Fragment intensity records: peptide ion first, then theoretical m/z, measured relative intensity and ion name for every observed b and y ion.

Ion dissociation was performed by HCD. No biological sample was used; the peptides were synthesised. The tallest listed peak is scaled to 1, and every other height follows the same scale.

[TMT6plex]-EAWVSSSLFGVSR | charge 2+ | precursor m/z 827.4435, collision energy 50
175.119,0.370 "y1"
262.151,0.080 "y2"
359.213,1.000 "b1"
361.219,0.020 "y3"
418.241,0.060 "y4"
430.250,0.680 "b2"
565.309,0.040 "y5"
616.329,0.570 "b3"
678.393,0.020 "y6"
715.398,0.190 "b4"
765.425,0.020 "y7"
802.430,0.090 "b5"
852.457,0.010 "y8"
889.462,0.050 "b6"
939.489,0.020 "y9"
976.494,0.030 "b7"
1038.558,0.010 "y10"

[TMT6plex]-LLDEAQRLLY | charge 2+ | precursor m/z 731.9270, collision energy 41
182.081,0.080 "y1"
295.165,0.070 "y2"
343.254,0.460 "b1"
456.338,0.240 "b2"
528.306,0.330 "b7²⁺"
564.350,0.090 "y4"
571.365,1.000 "b3"
584.848,0.080 "b8²⁺"
641.390,0.070 "b9²⁺"
692.409,0.060 "y5"
700.408,0.860 "b4"
763.446,0.380 "y6"
771.445,0.570 "b5"
892.489,0.880 "y7"
899.504,0.300 "b6"
1007.516,0.200 "y8"
1120.600,0.340 "y9"

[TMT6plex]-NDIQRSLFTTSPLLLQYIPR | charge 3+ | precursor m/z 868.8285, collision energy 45
175.119,0.410 "y1"
272.172,0.530 "y2"
344.213,0.220 "b1"
385.256,0.110 "y3"
428.746,0.110 "b5²⁺"
459.240,1.000 "b2"
472.262,0.100 "b6²⁺"
528.804,0.090 "b7²⁺"
548.319,0.130 "y4"
572.324,0.460 "b3"
602.338,0.150 "b8²⁺"
652.862,0.110 "b9²⁺"
676.378,0.160 "y5"
700.383,0.270 "b4"
703.385,0.130 "b10²⁺"
746.901,0.420 "b11²⁺"
789.462,0.190 "y6"
795.428,0.110 "b12²⁺"
851.970,0.500 "b13²⁺"
902.546,0.180 "y7"
1015.630,0.120 "y8"
1112.683,0.320 "y9"
1199.715,0.160 "y10"
1300.762,0.090 "y11"
1401.810,0.090 "y12"
1548.878,0.090 "y13"

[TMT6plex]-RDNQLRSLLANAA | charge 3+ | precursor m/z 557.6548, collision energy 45
161.092,0.620 "y2"
251.153,0.420 "b2²⁺"
372.204,0.140 "b4²⁺"
386.271,0.300 "b1"
428.746,0.220 "b5²⁺"
501.298,0.300 "b2"
506.796,0.540 "b6²⁺"
550.312,0.460 "b7²⁺"
585.833,0.220 "y11²⁺"
606.854,0.860 "b8²⁺"
663.396,1.000 "b9²⁺"
698.915,0.600 "b10²⁺"
755.936,0.720 "b11²⁺"

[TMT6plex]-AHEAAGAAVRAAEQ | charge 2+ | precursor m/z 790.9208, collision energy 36
147.076,0.430 "y1"
301.207,1.000 "b1"
419.224,0.540 "b7²⁺"
438.266,0.540 "b2"
454.743,0.650 "b8²⁺"
504.277,0.170 "b9²⁺"
567.309,0.640 "b3"
582.328,0.330 "b10²⁺"
638.346,0.420 "b4"
640.821,0.210 "y13²⁺"
653.365,0.170 "b12²⁺"
709.383,0.260 "b5"
717.886,0.730 "b13²⁺"
744.400,0.180 "y7"
815.437,0.120 "y8"
837.442,0.260 "b7"
872.458,0.420 "y9"
908.479,0.210 "b8"
943.496,0.380 "y10"
1007.547,0.120 "b9"
1014.533,0.890 "y11"
1143.575,0.420 "y12"
1280.634,0.600 "y13"

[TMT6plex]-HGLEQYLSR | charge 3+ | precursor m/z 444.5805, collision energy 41
175.119,0.780 "y1"
184.118,0.770 "b1²⁺"
212.629,0.210 "b2²⁺"
262.151,0.320 "y2"
269.171,0.030 "b3²⁺"
333.692,0.050 "b4²⁺"
367.229,0.440 "b1"
375.235,0.310 "y3"
424.251,1.000 "b2"
537.335,0.240 "b3"
538.298,0.290 "y4"
666.377,0.210 "b4"
794.436,0.040 "b5"
795.400,0.080 "y6"

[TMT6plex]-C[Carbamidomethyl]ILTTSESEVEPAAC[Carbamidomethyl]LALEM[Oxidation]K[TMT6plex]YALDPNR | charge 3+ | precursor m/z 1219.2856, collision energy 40
175.119,0.180 "y1"
289.162,0.020 "y2"
386.215,1.000 "y3"
390.201,0.340 "b1"
503.285,0.200 "b2"
616.369,0.220 "b3"
717.417,0.140 "b4"
818.464,0.110 "b5"
848.426,0.040 "y7"
905.496,0.080 "b6"
1034.539,0.090 "b7"
1121.571,0.050 "b8"
1250.614,0.140 "b9"
1349.682,0.050 "b10"
1478.725,0.060 "b11"

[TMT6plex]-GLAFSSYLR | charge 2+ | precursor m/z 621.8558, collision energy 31
175.119,1.000 "y1"
287.192,0.230 "b1"
288.203,0.060 "y2"
400.276,0.290 "b2"
471.313,0.360 "b3"
538.298,0.030 "y4"
618.381,0.320 "b4"
625.330,0.180 "y5"
705.413,0.220 "b5"
772.399,0.220 "y6"
792.445,0.660 "b6"
843.436,0.400 "y7"
955.509,0.860 "b7"
956.520,0.310 "y8"
1068.593,0.620 "b8"

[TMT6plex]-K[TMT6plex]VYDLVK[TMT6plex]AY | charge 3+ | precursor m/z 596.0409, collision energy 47
182.081,0.030 "y1"
294.218,0.140 "b1²⁺"
343.752,0.050 "b2²⁺"
425.284,0.050 "b3²⁺"
482.797,1.000 "b4²⁺"
539.339,0.110 "b5²⁺"
587.428,0.140 "b1"
588.873,0.030 "b6²⁺"
610.376,0.160 "y3"
686.497,0.040 "b2"
709.445,0.070 "y4"
822.529,0.080 "y5"
849.560,0.030 "b3"
937.556,0.040 "y6"
964.587,0.360 "b4"
1077.671,0.080 "b5"
1100.619,0.020 "y7"
1176.739,0.030 "b6"

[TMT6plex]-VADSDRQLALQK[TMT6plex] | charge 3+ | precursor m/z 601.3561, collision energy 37
252.671,0.042 "y2²⁺"
329.239,0.458 "b1"
376.276,0.625 "y1"
400.276,0.208 "b2"
401.273,0.083 "y5²⁺"
437.235,0.333 "b6²⁺"
501.264,0.083 "b7²⁺"
504.334,0.625 "y2"
515.303,1.000 "b3"
543.353,0.500 "y7²⁺"
557.806,0.083 "b8²⁺"
593.325,0.083 "b9²⁺"
617.418,0.458 "y3"
644.383,0.500 "y9²⁺"
649.867,0.042 "b10²⁺"
688.456,0.542 "y4"
717.362,0.583 "b5"
737.415,0.167 "y11²⁺"
801.540,0.208 "y5"
873.463,0.042 "b6"
929.598,0.208 "y6"
1114.605,0.083 "b8"

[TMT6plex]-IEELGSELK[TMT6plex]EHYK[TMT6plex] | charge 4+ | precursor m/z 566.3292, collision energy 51
338.703,0.040 "y3²⁺"
343.254,0.540 "b1"
376.276,0.590 "y1"
472.297,1.000 "b2"
539.339,0.600 "y2"
581.853,0.040 "y5²⁺"
601.339,1.000 "b3"
638.395,0.020 "y6²⁺"
676.398,0.160 "y3"
714.424,0.190 "b4"
729.434,0.050 "b9²⁺"
771.445,0.200 "b5"
805.441,0.060 "y4"
831.485,0.040 "y10²⁺"
858.477,0.110 "b6"
987.520,0.080 "b7"
1100.604,0.030 "b8"

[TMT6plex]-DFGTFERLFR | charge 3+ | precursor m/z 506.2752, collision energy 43
175.119,1.000 "y1"
296.190,0.410 "y4²⁺"
322.187,0.290 "y2"
345.197,0.690 "b1"
360.711,0.040 "y5²⁺"
434.245,0.040 "y6²⁺"
435.271,0.290 "y3"
484.769,0.030 "y7²⁺"
492.266,0.270 "b2"
513.280,0.060 "y8²⁺"
541.777,0.200 "b7²⁺"
549.287,0.420 "b3"
586.814,0.480 "y9²⁺"
591.373,0.020 "y4"
598.319,0.030 "b8²⁺"
650.335,0.250 "b4"
671.853,0.040 "b9²⁺"
797.403,0.050 "b5"
926.446,0.030 "b6"

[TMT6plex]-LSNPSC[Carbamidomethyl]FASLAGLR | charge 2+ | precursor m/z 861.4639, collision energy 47
175.119,1.000 "y1"
288.203,0.080 "y2"
343.254,0.970 "b1"
345.224,0.130 "y3"
416.262,0.170 "y4"
430.286,0.670 "b2"
529.346,0.110 "y5"
544.329,0.870 "b3"
616.378,0.120 "y6"
641.382,0.050 "b4"
687.415,0.100 "y7"
728.414,0.170 "b5"
834.483,0.090 "y8"
888.445,0.190 "b6"
994.514,0.050 "y9"
1035.513,0.040 "b7"
1081.546,0.030 "y10"
1106.550,0.050 "b8"
1178.599,0.100 "y11"

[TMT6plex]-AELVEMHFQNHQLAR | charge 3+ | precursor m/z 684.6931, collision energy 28
175.119,0.286 "y1"
359.240,0.179 "y3"
487.299,0.161 "y4"
507.267,0.303 "y8²⁺"
520.276,0.857 "b7²⁺"
543.334,0.179 "b3"
575.797,0.661 "y9²⁺"
593.810,0.339 "b8²⁺"
624.358,0.250 "y5"
641.317,0.839 "y10²⁺"
642.402,0.196 "b4"
657.839,0.339 "b9²⁺"
714.861,0.268 "b10²⁺"
738.401,0.482 "y6"
771.445,1.000 "b5"
847.420,0.250 "b12²⁺"
866.459,0.625 "y7"
902.485,0.875 "b6"
939.480,0.303 "b14²⁺"
1013.528,0.643 "y8"
1150.586,0.161 "y9"